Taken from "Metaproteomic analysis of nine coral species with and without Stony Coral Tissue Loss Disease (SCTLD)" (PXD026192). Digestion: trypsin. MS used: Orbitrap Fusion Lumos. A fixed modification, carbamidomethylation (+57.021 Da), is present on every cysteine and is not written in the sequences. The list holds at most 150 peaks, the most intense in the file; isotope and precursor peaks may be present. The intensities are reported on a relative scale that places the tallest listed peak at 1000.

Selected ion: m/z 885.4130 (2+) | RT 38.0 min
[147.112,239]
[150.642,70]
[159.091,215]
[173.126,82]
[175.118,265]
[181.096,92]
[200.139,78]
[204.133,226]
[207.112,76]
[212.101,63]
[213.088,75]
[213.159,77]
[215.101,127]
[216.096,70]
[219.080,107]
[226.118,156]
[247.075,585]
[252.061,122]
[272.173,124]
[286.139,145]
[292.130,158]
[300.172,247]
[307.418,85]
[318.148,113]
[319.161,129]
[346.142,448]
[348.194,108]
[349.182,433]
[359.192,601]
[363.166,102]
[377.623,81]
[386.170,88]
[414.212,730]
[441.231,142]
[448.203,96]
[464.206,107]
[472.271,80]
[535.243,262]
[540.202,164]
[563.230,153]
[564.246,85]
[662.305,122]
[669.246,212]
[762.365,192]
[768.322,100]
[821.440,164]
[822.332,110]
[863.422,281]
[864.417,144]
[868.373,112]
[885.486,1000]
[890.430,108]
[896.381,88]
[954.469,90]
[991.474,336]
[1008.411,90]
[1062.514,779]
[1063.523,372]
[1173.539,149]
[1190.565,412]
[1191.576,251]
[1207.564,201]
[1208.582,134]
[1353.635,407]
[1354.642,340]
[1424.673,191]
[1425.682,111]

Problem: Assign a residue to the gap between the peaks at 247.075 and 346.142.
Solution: The gap comes to 99.067. The residue that fits is valine (V), residue mass 99.068.

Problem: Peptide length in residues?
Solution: Residues: 16.

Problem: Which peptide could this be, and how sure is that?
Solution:
#1 MDVAYQAQTNIADSSR, probability 99%

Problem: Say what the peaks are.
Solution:
ion	m/z
y10	1062.514
b2	247.075
b3	346.142
y3	349.182
y11	1190.565
y12	1353.635
y10+i	1063.523
y12+i	1354.642
y9	991.474
y8	863.422
y1	175.118
y5	535.243
y11+i	1191.576
y7	762.365
y13	1424.673
internal YQ	292.130
y11-NH3	1173.539
internal DVA	286.139
internal DV	215.101
a3	318.148
y13+i	1425.682
y4	464.206
a2	219.080
internal AYQ	363.166
internal TN	216.096